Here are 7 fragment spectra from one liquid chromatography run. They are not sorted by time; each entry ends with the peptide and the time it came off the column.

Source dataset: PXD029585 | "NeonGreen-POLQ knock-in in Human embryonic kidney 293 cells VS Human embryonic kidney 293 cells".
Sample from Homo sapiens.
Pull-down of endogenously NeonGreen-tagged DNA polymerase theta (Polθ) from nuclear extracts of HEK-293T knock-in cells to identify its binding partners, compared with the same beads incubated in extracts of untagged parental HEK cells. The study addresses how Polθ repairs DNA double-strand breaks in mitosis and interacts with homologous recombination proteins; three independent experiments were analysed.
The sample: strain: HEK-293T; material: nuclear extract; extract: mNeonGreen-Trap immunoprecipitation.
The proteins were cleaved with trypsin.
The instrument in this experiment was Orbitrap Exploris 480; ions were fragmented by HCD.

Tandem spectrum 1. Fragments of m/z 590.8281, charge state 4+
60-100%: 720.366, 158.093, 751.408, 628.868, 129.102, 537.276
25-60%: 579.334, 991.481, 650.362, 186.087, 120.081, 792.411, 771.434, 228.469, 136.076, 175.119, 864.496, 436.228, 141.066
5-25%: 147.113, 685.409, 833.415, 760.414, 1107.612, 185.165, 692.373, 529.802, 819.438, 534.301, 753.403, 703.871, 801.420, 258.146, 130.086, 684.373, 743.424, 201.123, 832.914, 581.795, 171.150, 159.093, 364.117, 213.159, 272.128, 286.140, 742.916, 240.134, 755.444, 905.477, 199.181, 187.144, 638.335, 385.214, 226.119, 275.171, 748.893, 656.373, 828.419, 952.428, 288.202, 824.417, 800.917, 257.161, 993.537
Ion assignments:
- y1-H2O, 129.102
- y1-NH3, 130.086
- Y immonium, 136.076
- y1, 147.113
- y2-H2O, 257.161
- y2-NH3, 258.146
- y2, 275.171
- internal-GEV, 286.140
- y9(2+), 529.802
- b4, 534.301
- y10(2+), 579.334
- y11(2+), 628.868
- y12(2+), 685.409
- a6, 692.373
- b6, 720.366
- y13(2+), 742.916
- y13(2+) M+1, 743.424
- y14(2+), 771.434
- b7-H2O, 801.420
- b7, 819.438
- b9, 991.481
Rank 1: TRYIGEVGDIVVGRITEVQQK
ID confidence: 0.99
Another precursor seems to contribute: NASEM(+15.99)IDKLTLTFNR, 3+, precursor 590.30. Ions: y1 175.119, b2 186.087, y3 436.228, y4 537.276, y5 650.362, y6 751.408, y7 864.496, y9 1107.612
Recorded at 63.3 min

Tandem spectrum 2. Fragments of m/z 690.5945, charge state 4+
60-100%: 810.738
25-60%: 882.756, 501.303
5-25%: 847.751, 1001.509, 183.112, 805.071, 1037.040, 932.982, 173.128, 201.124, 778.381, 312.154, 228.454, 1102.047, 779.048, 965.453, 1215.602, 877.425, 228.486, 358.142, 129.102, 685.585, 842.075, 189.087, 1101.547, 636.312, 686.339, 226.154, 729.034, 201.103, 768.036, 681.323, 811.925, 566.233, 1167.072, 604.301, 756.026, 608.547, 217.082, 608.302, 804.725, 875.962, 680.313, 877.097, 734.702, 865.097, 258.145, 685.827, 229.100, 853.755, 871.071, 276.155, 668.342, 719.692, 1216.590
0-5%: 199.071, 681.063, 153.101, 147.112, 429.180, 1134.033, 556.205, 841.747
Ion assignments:
- y1-H2O, 129.102
- y1, 147.112
- a2, 173.128
- b2-H2O, 183.112
- internal-SE-CO, 189.087
- internal-SE-H2O, 199.071
- b2, 201.124
- internal-SE, 217.082
- internal-KP, 226.154
- internal-PM, 229.100
- y2-H2O, 258.145
- y2, 276.155
- b3-H2O, 312.154
- internal-EPM, 358.142
- internal-PMEA, 429.180
- y4, 501.303
- y21(4+), 608.302
- y21(4+) M+1, 608.547
- precursor-NH3(4+), 686.339
- y19(3+), 734.702
- y20(3+), 778.381
- y21(3+), 810.738
- y22(3+), 853.755
- y15(2+), 875.962
- y23(3+), 882.756
- y16(2+), 932.982
- y17(2+), 1001.509
- y18(2+), 1037.040
- y19(2+), 1101.547
- y19(2+) M+1, 1102.047
- y20(2+), 1167.072
- y21(2+), 1215.602
Rank 1: ISEPMEAHNEGSNLERHQAKPKEK
ID confidence: 0.99
Recorded at 22.7 min

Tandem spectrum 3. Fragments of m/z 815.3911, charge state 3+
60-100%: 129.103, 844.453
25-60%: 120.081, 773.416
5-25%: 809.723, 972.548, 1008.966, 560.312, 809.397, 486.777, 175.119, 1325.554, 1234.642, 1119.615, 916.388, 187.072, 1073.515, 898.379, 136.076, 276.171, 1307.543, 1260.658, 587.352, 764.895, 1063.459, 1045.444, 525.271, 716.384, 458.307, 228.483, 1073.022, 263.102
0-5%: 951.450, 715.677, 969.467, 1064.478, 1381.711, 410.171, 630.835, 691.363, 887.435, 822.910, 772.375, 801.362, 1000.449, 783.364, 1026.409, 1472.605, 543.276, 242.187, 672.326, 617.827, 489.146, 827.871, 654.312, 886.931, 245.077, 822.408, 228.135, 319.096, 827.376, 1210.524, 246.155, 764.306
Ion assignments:
- F immonium, 120.081
- y1, 175.119
- b2, 187.072
- internal-LK, 242.187
- internal-DE, 245.077
- y2, 246.155
- internal-DF, 263.102
- internal-FK, 276.171
- internal-DFF, 410.171
- y4, 458.307
- y9(2+), 486.777
- internal-DEED, 489.146
- b5-H2O, 525.271
- b5, 543.276
- y10(2+), 560.312
- y5, 587.352
- y11(2+), 617.827
- b6-H2O, 654.312
- b6, 672.326
- y12(2+), 691.363
- y18(3+), 715.677
- y13(2+), 764.895
- y20(3+), 772.375
- y7, 773.416
- b7, 801.362
- precursor-H2O(3+), 809.397
- precursor-NH3(3+), 809.723
- y14(2+), 822.408
- y14(2+) M+1, 822.910
- b14-H2O(2+), 827.376
- b14-NH3(2+), 827.871
- y8, 844.453
- y15(2+), 886.931
- y15(2+) M+1, 887.435
- b8-H2O, 898.379
- b8, 916.388
- y16(2+), 951.450
- y9, 972.548
- y17-NH3(2+), 1000.449
- y17(2+), 1008.966
- b9-H2O, 1045.444
- b9, 1063.459
- y10, 1119.615
- b10, 1210.524
- y11, 1234.642
- b11-H2O, 1307.543
- b11, 1325.554
- y12, 1381.711
Rank 1: EGLKDEEDFFDFKAGEEVLAR
ID confidence: 0.99
Recorded at 74.7 min

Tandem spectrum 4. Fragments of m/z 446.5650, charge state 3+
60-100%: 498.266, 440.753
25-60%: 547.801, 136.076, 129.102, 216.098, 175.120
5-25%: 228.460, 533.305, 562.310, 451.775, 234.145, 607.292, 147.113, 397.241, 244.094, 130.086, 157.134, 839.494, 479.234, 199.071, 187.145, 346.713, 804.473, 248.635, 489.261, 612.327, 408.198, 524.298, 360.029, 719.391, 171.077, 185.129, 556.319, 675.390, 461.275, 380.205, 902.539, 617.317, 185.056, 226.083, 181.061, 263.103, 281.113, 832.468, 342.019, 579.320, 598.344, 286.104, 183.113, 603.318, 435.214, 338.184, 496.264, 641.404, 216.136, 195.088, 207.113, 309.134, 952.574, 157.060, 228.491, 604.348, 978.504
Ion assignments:
- y1, 175.120
- a2, 216.098
- b2-H2O, 226.083
- b2, 244.094
- y5(2+), 346.713
- y6(2+), 397.241
- y7(2+), 440.753
- y8-H2O(2+), 489.261
- y8(2+), 498.266
- y9(2+), 547.801
- y4-NH3, 562.310
- y10-H2O(2+), 603.318
- y10(2+), 612.327
- y5-NH3, 675.390
- y8-NH3, 978.504
Rank 1: NEVDSTLTFRR
ID confidence: 0.99
Another precursor seems to contribute: GGGHVAQIYAIRQSISK, 4+, precursor 447.00. Ions: y1 147.113, y2 234.145, b4 309.134, b5 408.198, b6 479.234, b7 607.292, y8 902.539
Recorded at 40.5 min

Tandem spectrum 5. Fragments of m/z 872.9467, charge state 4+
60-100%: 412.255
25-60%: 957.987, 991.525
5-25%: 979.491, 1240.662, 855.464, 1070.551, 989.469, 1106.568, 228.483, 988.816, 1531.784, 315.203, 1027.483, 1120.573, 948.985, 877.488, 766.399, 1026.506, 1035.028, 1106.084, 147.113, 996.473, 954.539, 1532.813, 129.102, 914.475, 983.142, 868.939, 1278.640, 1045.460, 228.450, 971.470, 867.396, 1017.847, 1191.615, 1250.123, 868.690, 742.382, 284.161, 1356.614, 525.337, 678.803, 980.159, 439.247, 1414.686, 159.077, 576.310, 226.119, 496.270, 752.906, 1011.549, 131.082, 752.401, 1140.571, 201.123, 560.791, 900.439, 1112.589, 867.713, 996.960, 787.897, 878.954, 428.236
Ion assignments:
- y1-H2O, 129.102
- a2, 131.082
- y1, 147.113
- b2, 159.077
- y2-NH3, 201.123
- internal-PQ, 226.119
- y3, 315.203
- y4, 412.255
- b9(2+), 428.236
- y9(2+), 439.247
- y10(2+), 496.270
- y5, 525.337
- y11(2+), 560.791
- b13-H2O(2+), 576.310
- b8, 742.382
- b17(2+), 766.399
- y17(2+), 787.897
- b9, 855.464
- precursor-NH3(4+), 868.690
- precursor-NH3(4+) M+1, 868.939
- y9, 877.488
- b19(2+), 878.954
- b20(2+), 914.475
- b21-H2O(2+), 948.985
- b10, 954.539
- b21(2+), 957.987
- y21(2+), 979.491
- b33(3+), 988.816
- y10, 991.525
- b11, 1011.549
- b34(3+), 1026.506
- b23(2+), 1035.028
- b24(2+), 1070.551
- b25(2+), 1106.084
- b12, 1112.589
- y11, 1120.573
- b26-H2O(2+), 1140.571
- y12, 1191.615
- b14, 1240.662
- y13, 1278.640
- b17, 1531.784
Rank 1: SAPSRATALVGTGAPGHPQASPGAASAENGGTHLPPAK
ID confidence: 0.99
Recorded at 38.4 min

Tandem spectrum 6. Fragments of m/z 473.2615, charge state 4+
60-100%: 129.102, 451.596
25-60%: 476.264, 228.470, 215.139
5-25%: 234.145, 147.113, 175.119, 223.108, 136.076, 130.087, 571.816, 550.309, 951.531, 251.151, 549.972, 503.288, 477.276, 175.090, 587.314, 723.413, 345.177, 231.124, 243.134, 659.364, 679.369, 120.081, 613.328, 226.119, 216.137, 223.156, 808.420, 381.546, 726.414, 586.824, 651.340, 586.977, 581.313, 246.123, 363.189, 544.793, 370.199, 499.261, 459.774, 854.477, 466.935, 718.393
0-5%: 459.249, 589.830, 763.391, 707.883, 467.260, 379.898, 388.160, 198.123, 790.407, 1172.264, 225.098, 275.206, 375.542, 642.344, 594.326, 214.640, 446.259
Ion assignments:
- y1-H2O, 129.102
- y1-NH3, 130.087
- y1, 147.113
- a2, 215.139
- y2-H2O, 216.137
- y2, 234.145
- b2, 243.134
- y3-H2O, 345.177
- y3, 363.189
- y4-NH3, 459.249
- y8-H2O(2+), 467.260
- y4, 476.264
- y9(2+), 544.793
- y14(3+), 549.972
- y14(3+) M+1, 550.309
- y5, 613.328
- y11(2+), 659.364
- b12(2+), 707.883
- internal-PQLHIE, 718.393
- y12(2+), 723.413
- y6, 726.414
- y7, 854.477
- y8, 951.531
Rank 1: LECVKTKHPQLHIESK
ID confidence: 0.99
Recorded at 26.2 min

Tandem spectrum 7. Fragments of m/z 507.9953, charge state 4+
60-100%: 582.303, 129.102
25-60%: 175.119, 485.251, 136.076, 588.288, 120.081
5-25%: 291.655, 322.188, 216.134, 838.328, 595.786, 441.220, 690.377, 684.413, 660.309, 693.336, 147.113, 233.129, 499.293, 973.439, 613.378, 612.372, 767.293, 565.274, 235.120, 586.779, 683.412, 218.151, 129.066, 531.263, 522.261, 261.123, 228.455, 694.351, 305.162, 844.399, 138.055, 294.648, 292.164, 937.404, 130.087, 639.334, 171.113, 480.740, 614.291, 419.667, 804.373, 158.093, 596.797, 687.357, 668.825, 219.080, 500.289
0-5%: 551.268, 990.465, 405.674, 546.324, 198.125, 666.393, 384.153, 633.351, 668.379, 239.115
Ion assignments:
- F immonium, 120.081
- Y immonium, 136.076
- y1-NH3, 158.093
- y1, 175.119
- internal-SK-H2O, 198.125
- internal-SK, 216.134
- b2, 219.080
- internal-PY-CO, 233.129
- internal-PH, 235.120
- internal-PY, 261.123
- y4(2+), 291.655
- y2-NH3, 305.162
- y2, 322.188
- b8(2+), 480.740
- y3, 485.251
- b9-H2O(2+), 522.261
- b9(2+), 531.263
- y4-NH3, 565.274
- y4, 582.303
- b10-H2O(2+), 586.779
- b10(2+), 595.786
- b11(2+), 660.309
- y5-NH3, 693.336
Rank 1: MSKPHLHETEEQPYFR
ID confidence: 0.99
Another precursor seems to contribute: KAEIGIAM(+15.99)GSGTAVAK, 3+, precursor 507.28. Ions: y1 147.113, y2 218.151, y6 546.324, b6 612.372, b7 683.412, y8 690.377
Recorded at 32.9 min